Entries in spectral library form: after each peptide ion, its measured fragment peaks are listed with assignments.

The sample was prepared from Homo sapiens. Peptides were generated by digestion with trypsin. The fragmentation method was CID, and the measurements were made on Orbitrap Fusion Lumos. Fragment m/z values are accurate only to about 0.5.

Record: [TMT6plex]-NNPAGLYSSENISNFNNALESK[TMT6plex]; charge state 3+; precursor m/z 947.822
-----
(376.28,17) "y1"
(463.35,35) "y2"
(592.42,27) "y3"
(626.30,12) "b4"
(677.04,14) "y10^2"
(705.47,37) "y4"
(722.68,12)
(745.43,100) "b12^2"
(776.52,23) "y5"
(796.57,39) "b6"
(890.49,26) "y6"
(906.26,11)
(913.02,17)
(916.09,61)
(919.53,72) "b15^2"
(920.17,12)
(923.64,28)
(926.58,11)
(927.87,49)
(929.83,21)
(930.72,21)
(936.26,21)
(959.57,27) "b7"
(1004.55,44) "y7"
(1033.66,15) "b17^2"
(1046.70,12) "b8"
(1060.39,18)
(1069.16,75) "b18^2"
(1117.12,12)
(1125.69,14) "b19^2"
(1132.75,13)
(1151.68,12) "y8"
(1168.15,13)
(1190.19,16) "b20^2"
(1233.59,22) "b21^2"
(1262.72,11) "b10"
(1265.81,20) "y9"
(1352.78,28) "y10"
(1489.78,30) "b12"
(1490.69,13) "b12+i"
-----
How sure: 99%